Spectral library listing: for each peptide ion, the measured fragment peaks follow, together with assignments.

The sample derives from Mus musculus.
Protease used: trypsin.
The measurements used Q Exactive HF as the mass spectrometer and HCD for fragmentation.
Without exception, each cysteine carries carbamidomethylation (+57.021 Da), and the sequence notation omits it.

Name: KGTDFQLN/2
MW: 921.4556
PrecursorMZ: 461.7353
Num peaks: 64
149.045 10
157.134 2
158.093 4
167.055 6
175.119 30
181.061 8
187.108 4
191.118 6
197.129 4
199.072 9
201.124 4
208.656 15
208.668 20
217.082 6
221.085 4
223.064 2
225.043 4
227.066 11
229.119 14 y2-NH3
239.095 4
245.077 12
246.145 11 y2
257.093 4
276.135 4
280.129 6
282.029 4
290.146 7
298.140 13
299.063 2
305.066 4
321.155 7
326.134 9
338.182 33
341.018 21
342.998 2
356.193 4 y3-H2O
359.003 2
359.029 100
359.055 3
384.188 4 b4-H2O
391.162 2
402.199 17 b4
429.089 38
434.240 3
445.120 3
451.267 46
478.823 2
497.835 2
531.258 3 b5-H2O
549.268 12 b5
562.299 21
566.294 19
580.310 70
642.290 6
659.317 6 b6-H2O
660.301 10 b6-NH3
677.326 24 b6
679.378 25
745.392 7
762.416 7 a7
772.396 3 b7-H2O
773.384 7 b7-NH3
790.410 11 b7
794.405 7
Confidence in the match: secure, 98%

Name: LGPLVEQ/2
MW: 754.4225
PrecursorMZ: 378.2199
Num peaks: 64
140.144 4
143.094 6
143.118 5 a2
147.077 100 y1
155.082 13
169.134 11
169.978 4
171.113 6 b2
183.149 47
184.134 8
185.165 5
195.077 5
196.134 13
201.124 17
202.108 15
208.686 13
208.698 36
211.144 37
213.087 5
215.965 6
218.140 4
219.133 11
223.072 20
225.160 9
228.171 9
229.119 11
234.178 8
240.098 21
240.171 13 a3
241.082 65
251.150 4
258.109 73 y2-H2O
264.001 4
268.166 58 b3
276.119 11 y2
281.223 4
284.517 11
284.683 9
297.181 4
304.097 4
305.070 4
310.213 16 PLV internal
314.160 9
322.213 7
324.217 4
336.228 6
339.239 20
349.212 4
351.219 5
351.553 4
353.255 41 a4
360.265 11
367.234 13 GPLV internal
375.188 4 y3
381.250 18 b4
384.735 8
407.302 12
435.297 12
439.255 7 PLVE internal
441.332 17
452.323 16 a5
464.286 5
480.319 11 b5
485.285 4
Confidence in the match: probable, 90%